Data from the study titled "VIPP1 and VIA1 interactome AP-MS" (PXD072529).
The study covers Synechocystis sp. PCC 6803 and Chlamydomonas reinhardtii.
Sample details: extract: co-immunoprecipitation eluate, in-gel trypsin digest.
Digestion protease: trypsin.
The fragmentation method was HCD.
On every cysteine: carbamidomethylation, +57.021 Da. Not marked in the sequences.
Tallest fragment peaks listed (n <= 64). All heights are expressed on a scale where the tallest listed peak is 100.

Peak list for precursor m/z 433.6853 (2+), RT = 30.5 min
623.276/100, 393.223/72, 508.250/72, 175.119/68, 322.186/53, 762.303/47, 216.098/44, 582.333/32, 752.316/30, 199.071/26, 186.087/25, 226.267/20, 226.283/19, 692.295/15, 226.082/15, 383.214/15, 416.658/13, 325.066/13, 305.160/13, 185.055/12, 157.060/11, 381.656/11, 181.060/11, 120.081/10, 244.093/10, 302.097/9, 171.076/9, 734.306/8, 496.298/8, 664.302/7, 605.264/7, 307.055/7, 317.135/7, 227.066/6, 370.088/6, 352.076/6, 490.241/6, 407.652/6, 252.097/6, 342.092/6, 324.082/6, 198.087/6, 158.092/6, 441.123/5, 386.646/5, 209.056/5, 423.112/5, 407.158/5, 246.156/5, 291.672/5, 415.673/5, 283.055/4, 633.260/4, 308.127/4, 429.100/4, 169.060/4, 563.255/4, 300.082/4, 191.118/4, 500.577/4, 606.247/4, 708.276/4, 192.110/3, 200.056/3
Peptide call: NEDDAFR
Probability correct: 99%
Other possibilities: nothing close
Molecular formula: C35H51N11O15
Calculated mass: 865.3566 Da
Mass error: -0.6 ppm
Matched intensity: 56%
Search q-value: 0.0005
From protein: Small ribosomal subunit protein eS1 (CHLREDRAFT_168484, A8HS48)
Protein positions: 76-82
Observed mass: 865.356 Da
Residues whose order the peaks leave open: none
Peak annotations:
623.276/100 <y5>, 393.223/72 <y3>, 508.250/72 <y4>, 175.119/68 <y1>, 322.186/53 <y2>, 762.303/47 <?>, 216.098/44 <a2>, 582.333/32 <?>, 752.316/30 <y6>, 199.071/26 <?>, 186.087/25 <?>, 226.267/20 <?>, 226.283/19 <?>, 692.295/15 <?>, 226.082/15 <b2-H2O>, 383.214/15 <?>, 416.658/13 <?>, 325.066/13 <?>, 305.160/13 <y2-NH3>, 185.055/12 <?>, 157.060/11 <?>, 381.656/11 <?>, 181.060/11 <?>, 120.081/10 <immonium F>, 244.093/10 <b2>, 302.097/9 <DDA internal>, 171.076/9 <?>, 734.306/8 <y6-H2O>, 496.298/8 <?>, 664.302/7 <?>, 605.264/7 <y5-H2O>, 307.055/7 <?>, 317.135/7 <?>, 227.066/6 <b2-NH3>, 370.088/6 <?>, 352.076/6 <?>, 490.241/6 <y4-H2O>, 407.652/6 <?>, 252.097/6 <?>, 342.092/6 <b3-NH3>, 324.082/6 <?>, 198.087/6 <?>, 158.092/6 <y1-NH3>, 441.123/5 <?>, 386.646/5 <?>, 209.056/5 <?>, 423.112/5 <?>, 407.158/5 <?>, 246.156/5 <?>, 291.672/5 <?>, 415.673/5 <?>, 283.055/4 <?>, 633.260/4 <?>, 308.127/4 <?>, 429.100/4 <?>, 169.060/4 <?>, 563.255/4 <?>, 300.082/4 <?>, 191.118/4 <?>, 500.577/4 <?>, 606.247/4 <y5-NH3>, 708.276/4 <?>, 192.110/3 <?>, 200.056/3 <?>